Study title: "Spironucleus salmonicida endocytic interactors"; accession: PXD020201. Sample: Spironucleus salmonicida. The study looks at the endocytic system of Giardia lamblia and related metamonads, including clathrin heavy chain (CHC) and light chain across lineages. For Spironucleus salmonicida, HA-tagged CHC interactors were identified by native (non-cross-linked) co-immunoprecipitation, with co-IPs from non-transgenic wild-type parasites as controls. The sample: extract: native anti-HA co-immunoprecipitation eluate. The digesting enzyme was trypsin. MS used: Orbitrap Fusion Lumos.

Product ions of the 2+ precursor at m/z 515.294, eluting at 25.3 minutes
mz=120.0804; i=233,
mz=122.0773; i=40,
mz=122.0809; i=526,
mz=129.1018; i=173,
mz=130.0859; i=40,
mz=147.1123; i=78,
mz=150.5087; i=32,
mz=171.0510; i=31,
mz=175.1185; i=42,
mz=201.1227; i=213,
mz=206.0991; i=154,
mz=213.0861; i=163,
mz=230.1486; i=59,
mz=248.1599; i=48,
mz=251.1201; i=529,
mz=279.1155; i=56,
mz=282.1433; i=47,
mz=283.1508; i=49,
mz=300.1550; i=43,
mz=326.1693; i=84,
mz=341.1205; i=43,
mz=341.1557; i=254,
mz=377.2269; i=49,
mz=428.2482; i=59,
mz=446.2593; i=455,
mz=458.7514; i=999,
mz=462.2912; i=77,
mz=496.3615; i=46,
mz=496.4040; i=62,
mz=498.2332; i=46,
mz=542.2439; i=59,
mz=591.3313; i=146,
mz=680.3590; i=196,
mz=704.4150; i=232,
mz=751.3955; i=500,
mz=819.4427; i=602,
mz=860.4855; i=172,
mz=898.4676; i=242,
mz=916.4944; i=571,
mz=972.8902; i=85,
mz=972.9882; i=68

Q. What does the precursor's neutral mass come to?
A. 1028.573 Da = 2 × (m/z − 1.00728).

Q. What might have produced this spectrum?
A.
  IPDIETTLK (confidence 0.98)

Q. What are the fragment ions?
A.
- y1-H2O, 129.10
- y1-NH3, 130.09
- y1, 147.11
- b3, 326.17
- y8++, 458.75
- y4, 462.29
- y5, 591.33
- y6, 704.42
- y7, 819.44
- y8, 916.49

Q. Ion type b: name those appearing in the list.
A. b3.

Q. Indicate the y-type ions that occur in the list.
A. y1, y4, y5, y6, y7 and y8.

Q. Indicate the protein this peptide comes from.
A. asparagine--tRNA ligase (SS50377_19020, V6LAQ9), residues 439 to 447.

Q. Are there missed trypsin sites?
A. There are none.